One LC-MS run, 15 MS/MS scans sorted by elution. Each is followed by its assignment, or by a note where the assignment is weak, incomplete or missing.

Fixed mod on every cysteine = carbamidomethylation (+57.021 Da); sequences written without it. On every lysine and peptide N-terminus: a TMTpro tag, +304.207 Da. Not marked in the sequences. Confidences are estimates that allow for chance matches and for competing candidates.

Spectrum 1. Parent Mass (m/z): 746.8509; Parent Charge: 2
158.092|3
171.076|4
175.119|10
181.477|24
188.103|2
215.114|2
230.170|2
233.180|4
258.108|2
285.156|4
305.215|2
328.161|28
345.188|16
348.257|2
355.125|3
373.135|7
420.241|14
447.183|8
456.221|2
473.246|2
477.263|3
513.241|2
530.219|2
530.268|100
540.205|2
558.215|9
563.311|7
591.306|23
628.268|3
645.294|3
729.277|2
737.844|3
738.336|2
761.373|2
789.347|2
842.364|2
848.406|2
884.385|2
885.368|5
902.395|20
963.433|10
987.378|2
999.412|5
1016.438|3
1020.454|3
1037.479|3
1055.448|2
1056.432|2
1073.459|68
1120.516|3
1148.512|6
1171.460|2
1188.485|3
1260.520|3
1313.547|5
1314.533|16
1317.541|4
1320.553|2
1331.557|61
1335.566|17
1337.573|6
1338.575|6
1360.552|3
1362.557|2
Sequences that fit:
  DGNP[+15.9949]GSDGQP[+15.9949]GR - moderate, 75%
Measured neutral mass: 1491.687 Da
Peaks accounted for: 175.119 is y1+ +R | 345.188 is y3+ +P[+15.9949]G | 473.246 is y4+ +Q | 530.268 is y5+ +G | 645.294 is y6+ +D | 789.347 is y8+ +GS | 902.395 is y9+ +P[+15.9949] | 1016.438 is y10+ +N | 1073.459 is y11+ +G | 420.241 is b1+ +D | 477.263 is b2+ +G | 591.306 is b3+ +N | 761.373 is b5+ +P[+15.9949]G | 848.406 is b6+ +S | 963.433 is b7+ +D | 1020.454 is b8+ +G | 1148.512 is b9+ +Q | 158.092 is y1-NH3+ | 215.114 is y2-NH3+ | 328.161 is y3-NH3+ | 456.221 is y4-NH3+ | 513.241 is y5-NH3+ | 628.268 is y6-NH3+ | 884.385 is y9-H2O+ | 885.368 is y9-NH3+ | 999.412 is y10-NH3+ | 1055.448 is y11-H2O+ | 1056.432 is y11-NH3+ | 563.311 is a3+ | 1120.516 is a9+ | 737.844 is prec-H2O++ | 738.336 is prec-NH3++ | 171.076 is int P[+15.9949]G | 258.108 is int P[+15.9949]GS | 373.135 is int P[+15.9949]GSD | 558.215 is int P[+15.9949]GSDGQ | 305.215 is cleaved tag

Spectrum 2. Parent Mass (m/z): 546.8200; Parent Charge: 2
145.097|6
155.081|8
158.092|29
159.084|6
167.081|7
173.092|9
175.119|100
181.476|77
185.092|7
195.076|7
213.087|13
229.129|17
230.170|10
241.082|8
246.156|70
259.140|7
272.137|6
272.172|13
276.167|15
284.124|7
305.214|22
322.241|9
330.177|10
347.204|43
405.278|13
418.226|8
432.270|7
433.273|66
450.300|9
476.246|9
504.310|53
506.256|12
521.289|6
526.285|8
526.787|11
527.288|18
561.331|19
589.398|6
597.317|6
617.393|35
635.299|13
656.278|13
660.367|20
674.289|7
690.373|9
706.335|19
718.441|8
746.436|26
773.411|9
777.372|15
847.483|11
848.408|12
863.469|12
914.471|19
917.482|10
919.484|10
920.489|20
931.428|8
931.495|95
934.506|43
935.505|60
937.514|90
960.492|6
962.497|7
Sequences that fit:
  QAIETAR - very strong, 99%
Share of listed intensity explained: 40%
Cleavages seen: 6 of 6
Measured neutral mass: 1091.625 Da
Peaks accounted for: 175.119 is y1+ +R | 246.156 is y2+ +A | 347.204 is y3+ +T | 476.246 is y4+ +E | 660.367 is y6+ +AI | 433.273 is b1+ +Q | 504.310 is b2+ +A | 617.393 is b3+ +I | 746.436 is b4+ +E | 847.483 is b5+ +T | 158.092 is y1-NH3+ | 229.129 is y2-NH3+ | 330.177 is y3-NH3+ | 405.278 is a1+ | 589.398 is a3+ | 718.441 is a4+ | 305.214 is cleaved tag

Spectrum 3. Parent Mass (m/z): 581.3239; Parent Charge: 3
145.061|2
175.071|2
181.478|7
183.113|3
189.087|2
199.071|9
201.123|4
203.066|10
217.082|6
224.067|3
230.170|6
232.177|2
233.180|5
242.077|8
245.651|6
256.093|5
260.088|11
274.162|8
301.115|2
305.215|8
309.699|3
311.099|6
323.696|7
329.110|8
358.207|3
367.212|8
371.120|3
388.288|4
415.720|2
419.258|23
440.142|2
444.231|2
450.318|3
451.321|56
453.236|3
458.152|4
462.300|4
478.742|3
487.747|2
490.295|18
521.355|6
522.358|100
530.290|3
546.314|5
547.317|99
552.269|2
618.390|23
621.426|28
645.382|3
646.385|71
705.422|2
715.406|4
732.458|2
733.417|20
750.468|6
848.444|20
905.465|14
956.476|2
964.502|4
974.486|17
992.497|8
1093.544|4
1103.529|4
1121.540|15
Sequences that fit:
  NAGVSDGSEVAK - very strong, 99%
Share of listed intensity explained: 82%
Cleavages seen: 11 of 11
Measured neutral mass: 1740.950 Da
Peaks accounted for: 451.321 is y1+ +K | 522.358 is y2+ +A | 621.426 is y3+ +V | 750.468 is y4+ +E | 419.258 is b1+ +N | 490.295 is b2+ +A | 547.317 is b3+ +G | 646.385 is b4+ +V | 733.417 is b5+ +S | 848.444 is b6+ +D | 905.465 is b7+ +G | 992.497 is b8+ +S | 1121.540 is b9+ +E | 732.458 is y4-H2O+ | 530.290 is b3-NH3+ | 715.406 is b5-H2O+ | 974.486 is b8-H2O+ | 1103.529 is b9-H2O+ | 462.300 is a2+ | 618.390 is a4+ | 705.422 is a5+ | 964.502 is a8+ | 1093.544 is a9+ | 145.061 is int GS | 175.071 is int SD-CO | 189.087 is int SE-CO | 199.071 is int SE-H2O | 203.066 is int SD | 217.082 is int SE | 242.077 is int SDG-H2O | 260.088 is int SDG | 305.215 is cleaved tag

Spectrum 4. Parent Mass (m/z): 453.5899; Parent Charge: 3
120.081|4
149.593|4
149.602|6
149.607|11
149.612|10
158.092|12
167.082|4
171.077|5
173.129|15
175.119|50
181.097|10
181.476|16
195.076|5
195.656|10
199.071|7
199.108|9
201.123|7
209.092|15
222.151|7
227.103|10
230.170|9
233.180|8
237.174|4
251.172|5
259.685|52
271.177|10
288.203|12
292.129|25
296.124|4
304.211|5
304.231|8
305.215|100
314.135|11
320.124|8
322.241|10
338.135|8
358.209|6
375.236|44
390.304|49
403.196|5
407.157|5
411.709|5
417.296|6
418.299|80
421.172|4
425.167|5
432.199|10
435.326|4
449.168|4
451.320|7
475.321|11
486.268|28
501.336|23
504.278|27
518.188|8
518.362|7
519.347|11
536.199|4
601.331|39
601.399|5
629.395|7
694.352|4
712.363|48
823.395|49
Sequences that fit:
  LTQE[-18.0106]PESIR - strong, 90%
Share of listed intensity explained: 70%
Cleavages seen: 8 of 8
Measured neutral mass: 1357.748 Da
Peaks accounted for: 175.119 is y1+ +R | 288.203 is y2+ +I | 375.236 is y3+ +S | 504.278 is y4+ +E | 601.331 is y5+ +P | 712.363 is y6+ +E[-18.0106] | 418.299 is b1+ +L | 519.347 is b2+ +T | 158.092 is y1-NH3+ | 271.177 is y2-NH3+ | 358.209 is y3-NH3+ | 486.268 is y4-H2O+ | 694.352 is y6-H2O+ | 823.395 is y7-NH3+ | 411.709 is y7-H2O++ | 501.336 is b2-H2O+ | 629.395 is b3-H2O+ | 390.304 is a1+ | 173.129 is int SI-CO | 181.097 is int E[-18.0106]P-CO | 199.108 is int PE-CO | 201.123 is int SI | 209.092 is int E[-18.0106]P | 227.103 is int PE | 296.124 is int PES-H2O | 314.135 is int PES | 320.124 is int E[-18.0106]PE-H2O | 338.135 is int E[-18.0106]PE | 425.167 is int E[-18.0106]PES | 305.215 is cleaved tag

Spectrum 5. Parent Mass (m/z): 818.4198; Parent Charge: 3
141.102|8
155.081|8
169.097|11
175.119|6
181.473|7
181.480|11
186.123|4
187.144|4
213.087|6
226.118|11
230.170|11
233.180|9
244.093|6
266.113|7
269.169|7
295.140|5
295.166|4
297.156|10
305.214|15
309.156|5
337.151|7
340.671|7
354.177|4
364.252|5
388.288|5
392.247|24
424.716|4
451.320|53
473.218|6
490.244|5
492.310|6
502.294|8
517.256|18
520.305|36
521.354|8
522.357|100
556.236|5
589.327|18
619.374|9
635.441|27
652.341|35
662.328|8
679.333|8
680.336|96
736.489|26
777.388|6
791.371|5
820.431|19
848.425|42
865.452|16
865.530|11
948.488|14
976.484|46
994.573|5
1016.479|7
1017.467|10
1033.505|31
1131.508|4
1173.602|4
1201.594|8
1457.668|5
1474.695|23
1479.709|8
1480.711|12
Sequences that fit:
  SQCPAQGPAGSNEETIAK - strong, 90%
Share of listed intensity explained: 74%
Cleavages seen: 14 of 17
Measured neutral mass: 2452.238 Da
Peaks accounted for: 451.320 is y1+ +K | 522.357 is y2+ +A | 635.441 is y3+ +I | 736.489 is y4+ +T | 865.530 is y5+ +E | 994.573 is y6+ +E | 392.247 is b1+ +S | 520.305 is b2+ +Q | 680.336 is b3+ +C | 777.388 is b4+ +P | 848.425 is b5+ +A | 976.484 is b6+ +Q | 1033.505 is b7+ +G | 1201.594 is b9+ +PA | 589.327 is y8-H2O++ | 502.294 is b2-H2O+ | 662.328 is b3-H2O+ | 1016.479 is b7-NH3+ | 364.252 is a1+ | 492.310 is a2+ | 652.341 is a3+ | 820.431 is a5+ | 948.488 is a6+ | 1173.602 is a9+ | 141.102 is int PA-CO | 155.081 is int GP | 169.097 is int PA | 226.118 is int GPA | 244.093 is int NE | 297.156 is int PAQ | 354.177 is int PAQG | 556.236 is int PAGSNE | 305.214 is cleaved tag

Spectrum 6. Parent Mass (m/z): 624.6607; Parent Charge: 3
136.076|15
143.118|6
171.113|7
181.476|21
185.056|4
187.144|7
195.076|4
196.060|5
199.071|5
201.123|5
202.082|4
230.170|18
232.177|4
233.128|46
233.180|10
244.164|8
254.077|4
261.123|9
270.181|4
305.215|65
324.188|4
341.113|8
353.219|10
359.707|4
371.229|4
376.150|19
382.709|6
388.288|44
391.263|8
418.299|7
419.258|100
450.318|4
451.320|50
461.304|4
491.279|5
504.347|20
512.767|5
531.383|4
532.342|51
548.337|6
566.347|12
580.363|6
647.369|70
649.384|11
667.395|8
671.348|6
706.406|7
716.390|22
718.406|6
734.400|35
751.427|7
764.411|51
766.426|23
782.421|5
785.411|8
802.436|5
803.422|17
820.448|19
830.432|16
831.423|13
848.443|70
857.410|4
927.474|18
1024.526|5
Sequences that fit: no peptide assigned
Measured neutral mass: 1870.960 Da

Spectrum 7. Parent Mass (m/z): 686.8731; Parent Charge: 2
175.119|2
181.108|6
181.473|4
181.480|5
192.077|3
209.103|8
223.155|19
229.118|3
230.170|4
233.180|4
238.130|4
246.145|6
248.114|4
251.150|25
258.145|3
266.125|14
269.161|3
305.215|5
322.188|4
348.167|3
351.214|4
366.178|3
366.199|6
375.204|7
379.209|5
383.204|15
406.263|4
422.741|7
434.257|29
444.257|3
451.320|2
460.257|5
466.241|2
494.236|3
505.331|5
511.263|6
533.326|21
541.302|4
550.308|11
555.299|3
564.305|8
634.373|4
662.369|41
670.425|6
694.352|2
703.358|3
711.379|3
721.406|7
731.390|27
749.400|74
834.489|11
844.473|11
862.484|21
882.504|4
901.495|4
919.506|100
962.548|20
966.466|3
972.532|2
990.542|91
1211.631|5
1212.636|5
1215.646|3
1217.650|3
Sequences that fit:
  EVESIGAHLN - very strong, 99%
Share of listed intensity explained: 84%
Cleavages seen: 8 of 9
Measured neutral mass: 1371.732 Da
Peaks accounted for: 246.145 is y2+ +LN | 383.204 is y3+ +H | 511.263 is y5+ +GA | 711.379 is y7+ +SI | 434.257 is b1+ +E | 533.326 is b2+ +V | 662.369 is b3+ +E | 749.400 is b4+ +S | 862.484 is b5+ +I | 919.506 is b6+ +G | 990.542 is b7+ +A | 564.305 is b8++ +H | 229.118 is y2-NH3+ | 366.178 is y3-NH3+ | 494.236 is y5-NH3+ | 694.352 is y7-NH3+ | 731.390 is b4-H2O+ | 844.473 is b5-H2O+ | 901.495 is b6-H2O+ | 972.532 is b7-H2O+ | 555.299 is b8-H2O++ | 406.263 is a1+ | 505.331 is a2+ | 634.373 is a3+ | 721.406 is a4+ | 834.489 is a5+ | 962.548 is a7+ | 181.108 is int AH-CO | 209.103 is int AH | 223.155 is int HL-CO | 251.150 is int HL | 258.145 is int SIG | 266.125 is int GAH | 322.188 is int AHL | 379.209 is int IGAH | 305.215 is cleaved tag

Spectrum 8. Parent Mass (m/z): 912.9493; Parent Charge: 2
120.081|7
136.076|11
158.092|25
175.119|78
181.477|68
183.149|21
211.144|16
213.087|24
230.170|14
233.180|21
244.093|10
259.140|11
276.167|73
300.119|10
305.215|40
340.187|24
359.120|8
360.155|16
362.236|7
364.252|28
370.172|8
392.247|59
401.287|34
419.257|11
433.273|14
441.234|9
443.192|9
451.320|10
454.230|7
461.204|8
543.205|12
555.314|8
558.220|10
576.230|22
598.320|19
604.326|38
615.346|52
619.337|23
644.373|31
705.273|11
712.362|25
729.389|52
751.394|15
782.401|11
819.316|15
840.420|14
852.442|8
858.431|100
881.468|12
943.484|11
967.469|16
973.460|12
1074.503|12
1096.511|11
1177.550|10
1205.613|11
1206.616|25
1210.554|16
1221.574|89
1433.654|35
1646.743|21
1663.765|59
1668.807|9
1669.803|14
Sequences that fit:
  SPDFTN[+0.9840]ENPLETR - very strong, 99%
Share of listed intensity explained: 67%
Cleavages seen: 9 of 12
Measured neutral mass: 1823.884 Da
Peaks accounted for: 175.119 is y1+ +R | 276.167 is y2+ +T | 615.346 is y5+ +PLE | 729.389 is y6+ +N | 858.431 is y7+ +E | 973.460 is y8+ +N[+0.9840] | 1074.503 is y9+ +T | 1221.574 is y10+ +F | 1433.654 is y12+ +PD | 392.247 is b1+ +S | 604.326 is b3+ +PD | 751.394 is b4+ +F | 852.442 is b5+ +T | 967.469 is b6+ +N[+0.9840] | 1096.511 is b7+ +E | 1210.554 is b8+ +N | 158.092 is y1-NH3+ | 259.140 is y2-NH3+ | 598.320 is y5-NH3+ | 712.362 is y6-NH3+ | 840.420 is y7-H2O+ | 364.252 is a1+ | 183.149 is int PL-CO | 211.144 is int PL | 213.087 is int PD | 244.093 is int EN | 340.187 is int PLE | 359.120 is int N[+0.9840]EN | 360.155 is int PDF | 441.234 is int PLET | 454.230 is int ENPL | 461.204 is int PDFT | 576.230 is int PDFTN[+0.9840] | 705.273 is int PDFTN[+0.9840]E | 120.081 is Imm-F | 305.215 is cleaved tag

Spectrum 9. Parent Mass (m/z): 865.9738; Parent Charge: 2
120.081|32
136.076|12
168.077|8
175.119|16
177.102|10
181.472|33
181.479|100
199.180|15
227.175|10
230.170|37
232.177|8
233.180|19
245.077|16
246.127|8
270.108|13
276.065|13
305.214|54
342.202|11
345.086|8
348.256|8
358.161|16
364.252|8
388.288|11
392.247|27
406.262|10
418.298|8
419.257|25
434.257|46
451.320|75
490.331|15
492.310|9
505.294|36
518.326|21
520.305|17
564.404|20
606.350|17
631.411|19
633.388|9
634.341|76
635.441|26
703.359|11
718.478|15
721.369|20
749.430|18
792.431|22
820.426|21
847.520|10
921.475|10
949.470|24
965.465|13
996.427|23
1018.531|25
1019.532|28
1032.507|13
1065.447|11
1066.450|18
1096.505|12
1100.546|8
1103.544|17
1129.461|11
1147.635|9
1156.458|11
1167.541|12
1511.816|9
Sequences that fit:
  SQNWEM[+15.9949]AIK - moderate, 75%
Measured neutral mass: 1729.933 Da
Peaks accounted for: 451.320 is y1+ +K | 564.404 is y2+ +I | 635.441 is y3+ +A | 392.247 is b1+ +S | 520.305 is b2+ +Q | 634.341 is b3+ +N | 820.426 is b4+ +W | 949.470 is b5+ +E | 1096.505 is b6+ +M[+15.9949] | 1167.541 is b7+ +A | 718.478 is y4-CH4SO+ | 847.520 is y5-CH4SO+ | 1032.507 is b6-CH4SO+ | 1103.544 is b7-CH4SO+ | 364.252 is a1+ | 492.310 is a2+ | 606.350 is a3+ | 792.431 is a4+ | 921.475 is a5+ | 305.214 is cleaved tag

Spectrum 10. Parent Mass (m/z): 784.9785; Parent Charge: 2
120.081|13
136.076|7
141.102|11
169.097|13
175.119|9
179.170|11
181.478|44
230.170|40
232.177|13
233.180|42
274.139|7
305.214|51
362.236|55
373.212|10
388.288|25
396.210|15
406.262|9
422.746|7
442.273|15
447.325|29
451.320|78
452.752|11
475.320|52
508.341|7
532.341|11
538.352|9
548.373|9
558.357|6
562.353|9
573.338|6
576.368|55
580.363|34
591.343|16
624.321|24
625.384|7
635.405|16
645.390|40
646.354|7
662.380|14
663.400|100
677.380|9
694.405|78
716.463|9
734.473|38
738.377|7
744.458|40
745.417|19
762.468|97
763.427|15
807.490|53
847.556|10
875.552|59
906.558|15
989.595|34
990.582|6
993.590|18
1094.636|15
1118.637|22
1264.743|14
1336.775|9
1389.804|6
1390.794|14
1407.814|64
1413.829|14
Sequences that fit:
  GLTSVINQ[+0.9840]K - very strong, 99%
Share of listed intensity explained: 64%
Cleavages seen: 8 of 8
Measured neutral mass: 1567.942 Da
Peaks accounted for: 451.320 is y1+ +K | 580.363 is y2+ +Q[+0.9840] | 694.405 is y3+ +N | 807.490 is y4+ +I | 906.558 is y5+ +V | 993.590 is y6+ +S | 1094.636 is y7+ +T | 362.236 is b1+ +G | 475.320 is b2+ +L | 576.368 is b3+ +T | 663.400 is b4+ +S | 762.468 is b5+ +V | 875.552 is b6+ +I | 989.595 is b7+ +N | 1118.637 is b8+ +Q[+0.9840] | 562.353 is y2-H2O+ | 677.380 is y3-NH3+ | 558.357 is b3-H2O+ | 645.390 is b4-H2O+ | 744.458 is b5-H2O+ | 447.325 is a2+ | 548.373 is a3+ | 635.405 is a4+ | 734.473 is a5+ | 847.556 is a6+ | 305.214 is cleaved tag

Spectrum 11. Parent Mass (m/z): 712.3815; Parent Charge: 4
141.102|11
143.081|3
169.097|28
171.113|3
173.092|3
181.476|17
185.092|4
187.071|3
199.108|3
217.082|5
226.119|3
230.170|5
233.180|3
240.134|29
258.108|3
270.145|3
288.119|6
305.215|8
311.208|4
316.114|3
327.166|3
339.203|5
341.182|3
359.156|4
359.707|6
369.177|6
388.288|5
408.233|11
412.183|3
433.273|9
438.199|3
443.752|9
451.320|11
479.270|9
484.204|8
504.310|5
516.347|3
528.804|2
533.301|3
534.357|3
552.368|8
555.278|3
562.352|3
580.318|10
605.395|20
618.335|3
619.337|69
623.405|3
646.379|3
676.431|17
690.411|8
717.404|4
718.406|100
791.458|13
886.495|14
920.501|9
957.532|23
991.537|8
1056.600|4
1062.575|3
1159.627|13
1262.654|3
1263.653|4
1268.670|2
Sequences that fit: no reliable match
Measured neutral mass: 2845.497 Da

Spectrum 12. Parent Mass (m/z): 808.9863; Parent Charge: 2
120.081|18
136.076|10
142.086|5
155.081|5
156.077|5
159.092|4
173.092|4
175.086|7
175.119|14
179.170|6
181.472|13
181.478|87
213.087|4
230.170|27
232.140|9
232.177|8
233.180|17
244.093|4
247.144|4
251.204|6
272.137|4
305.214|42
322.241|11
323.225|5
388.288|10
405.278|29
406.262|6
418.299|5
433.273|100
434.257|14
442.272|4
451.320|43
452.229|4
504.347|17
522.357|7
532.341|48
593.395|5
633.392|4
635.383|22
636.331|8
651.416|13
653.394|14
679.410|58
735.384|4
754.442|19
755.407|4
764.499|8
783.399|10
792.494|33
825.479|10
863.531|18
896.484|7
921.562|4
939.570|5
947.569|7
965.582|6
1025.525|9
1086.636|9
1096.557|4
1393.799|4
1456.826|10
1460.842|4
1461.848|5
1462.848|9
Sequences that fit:
  QVFLATW[+15.9949]K - strong, 90%
Share of listed intensity explained: 55%
Cleavages seen: 7 of 7
Measured neutral mass: 1615.958 Da
Peaks accounted for: 451.320 is y1+ +K | 653.394 is y2+ +W[+15.9949] | 754.442 is y3+ +T | 825.479 is y4+ +A | 433.273 is b1+ +Q | 532.341 is b2+ +V | 679.410 is b3+ +F | 792.494 is b4+ +L | 863.531 is b5+ +A | 635.383 is y2-H2O+ | 405.278 is a1+ | 504.347 is a2+ | 651.416 is a3+ | 764.499 is a4+ | 155.081 is int AT-H2O | 173.092 is int AT | 247.144 is int VF | 120.081 is Imm-F | 159.092 is Imm-W | 305.214 is cleaved tag

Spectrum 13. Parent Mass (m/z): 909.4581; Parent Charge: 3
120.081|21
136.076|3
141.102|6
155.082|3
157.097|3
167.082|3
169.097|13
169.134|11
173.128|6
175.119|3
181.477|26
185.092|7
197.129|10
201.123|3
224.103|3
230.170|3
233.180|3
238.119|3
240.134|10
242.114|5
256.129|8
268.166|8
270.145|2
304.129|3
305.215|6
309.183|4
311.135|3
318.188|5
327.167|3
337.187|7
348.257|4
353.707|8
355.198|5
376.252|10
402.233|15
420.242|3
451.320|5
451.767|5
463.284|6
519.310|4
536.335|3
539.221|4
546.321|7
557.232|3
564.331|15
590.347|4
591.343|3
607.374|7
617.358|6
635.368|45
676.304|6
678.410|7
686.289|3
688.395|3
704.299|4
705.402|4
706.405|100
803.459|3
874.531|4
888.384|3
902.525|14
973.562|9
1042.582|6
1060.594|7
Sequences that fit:
  ASTAAPVASPAAPSPGSSGGGGFFSSLS - strong, 90%
Share of listed intensity explained: 75%
Cleavages seen: 9 of 27
Measured neutral mass: 2725.352 Da
Peaks accounted for: 376.252 is b1+ +A | 463.284 is b2+ +S | 564.331 is b3+ +T | 635.368 is b4+ +A | 706.405 is b5+ +A | 803.459 is b6+ +P | 902.525 is b7+ +V | 973.562 is b8+ +A | 1060.594 is b9+ +S | 201.123 is y2-H2O+ | 546.321 is b3-H2O+ | 617.358 is b4-H2O+ | 688.395 is b5-H2O+ | 1042.582 is b9-H2O+ | 348.257 is a1+ | 536.335 is a3+ | 607.374 is a4+ | 678.410 is a5+ | 874.531 is a7+ | 141.102 is int AP-CO | 155.082 is int PG | 157.097 is int SP-CO | 167.082 is int SP-H2O | 169.097 is int AP | 169.134 is int PV-CO | 185.092 is int SP | 197.129 is int PV | 224.103 is int SPG-H2O | 238.119 is int ASP-H2O | 240.134 is int AAP | 242.114 is int SPG | 256.129 is int ASP | 268.166 is int APV | 327.167 is int ASPA | 337.187 is int PAAP | 355.198 is int PVAS | 120.081 is Imm-F | 305.215 is cleaved tag

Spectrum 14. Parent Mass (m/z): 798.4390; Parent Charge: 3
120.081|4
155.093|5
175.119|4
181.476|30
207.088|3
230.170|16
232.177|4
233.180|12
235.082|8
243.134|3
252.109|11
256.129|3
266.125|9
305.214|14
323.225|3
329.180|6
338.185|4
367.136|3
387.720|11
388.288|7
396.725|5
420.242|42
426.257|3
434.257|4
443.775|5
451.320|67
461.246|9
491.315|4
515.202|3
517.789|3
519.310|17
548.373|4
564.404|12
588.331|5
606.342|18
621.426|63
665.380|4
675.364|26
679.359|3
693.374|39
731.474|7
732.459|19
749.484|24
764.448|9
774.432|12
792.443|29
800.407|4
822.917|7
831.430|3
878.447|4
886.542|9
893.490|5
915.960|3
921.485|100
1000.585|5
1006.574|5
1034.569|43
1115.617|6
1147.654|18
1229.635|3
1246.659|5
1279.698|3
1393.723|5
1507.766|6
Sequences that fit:
  DVSSVELLMN[+0.9840]NHQGIK - very strong, 98%
Share of listed intensity explained: 79%
Cleavages seen: 15 of 15
Measured neutral mass: 2392.295 Da
Peaks accounted for: 451.320 is y1+ +K | 564.404 is y2+ +I | 621.426 is y3+ +G | 749.484 is y4+ +Q | 886.542 is y5+ +H | 443.775 is y5++ | 1000.585 is y6+ +N | 1115.617 is y7+ +N[+0.9840] | 1246.659 is y8+ +M | 420.242 is b1+ +D | 519.310 is b2+ +V | 606.342 is b3+ +S | 693.374 is b4+ +S | 792.443 is b5+ +V | 921.485 is b6+ +E | 1034.569 is b7+ +L | 1147.654 is b8+ +L | 1393.723 is b10+ +MN[+0.9840] | 1507.766 is b11+ +N | 822.917 is b12++ +H | 731.474 is y4-H2O+ | 732.459 is y4-NH3+ | 1229.635 is y8-NH3+ | 588.331 is b3-H2O+ | 675.364 is b4-H2O+ | 774.432 is b5-H2O+ | 491.315 is a2+ | 665.380 is a4+ | 764.448 is a5+ | 893.490 is a6+ | 1006.574 is a7+ | 243.134 is int EL | 252.109 is int NH | 266.125 is int HQ | 367.136 is int N[+0.9840]NH | 305.214 is cleaved tag

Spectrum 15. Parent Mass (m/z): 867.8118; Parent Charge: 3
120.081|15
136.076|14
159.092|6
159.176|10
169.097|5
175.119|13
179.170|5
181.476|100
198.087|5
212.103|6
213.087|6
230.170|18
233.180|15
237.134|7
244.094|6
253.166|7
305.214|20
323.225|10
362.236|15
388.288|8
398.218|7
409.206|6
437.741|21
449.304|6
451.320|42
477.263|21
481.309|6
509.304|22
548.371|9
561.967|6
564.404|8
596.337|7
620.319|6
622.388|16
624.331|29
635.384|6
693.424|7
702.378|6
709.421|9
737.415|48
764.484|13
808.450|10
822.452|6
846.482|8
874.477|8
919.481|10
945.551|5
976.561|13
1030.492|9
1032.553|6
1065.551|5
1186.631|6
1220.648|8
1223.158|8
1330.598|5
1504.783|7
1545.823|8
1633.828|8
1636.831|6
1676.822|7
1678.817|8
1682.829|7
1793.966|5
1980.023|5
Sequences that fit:
  GFLAN[+0.9840]EQYGALRPDLAEK - very strong, 98%
Share of listed intensity explained: 29%
Cleavages seen: 9 of 17
Measured neutral mass: 2600.414 Da
Peaks accounted for: 451.320 is y1+ +K | 764.484 is y4+ +LAE | 976.561 is y6+ +PD | 1793.966 is y13+ | 1980.023 is y15+ +AN[+0.9840] | 362.236 is b1+ +G | 509.304 is b2+ +F | 622.388 is b3+ +L | 693.424 is b4+ +A | 808.450 is b5+ +N[+0.9840] | 1065.551 is b7+ +EQ | 919.481 is b14++ | 481.309 is a2+ | 120.081 is Imm-F | 136.076 is Imm-Y | 305.214 is cleaved tag

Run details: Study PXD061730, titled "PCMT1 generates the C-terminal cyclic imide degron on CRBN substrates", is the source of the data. Organisms in this study: Homo sapiens and Mus musculus. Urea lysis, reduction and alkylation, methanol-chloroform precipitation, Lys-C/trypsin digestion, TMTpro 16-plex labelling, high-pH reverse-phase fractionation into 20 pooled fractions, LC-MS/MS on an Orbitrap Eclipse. Conditions of this sample: run type: fraction series; material: hippocampus; tmt channels: wild type and Crbn knockout mice (4 each); fraction: 14. Cleavage enzyme: trypsin. Instrument: Orbitrap Eclipse; fragmentation: HCD.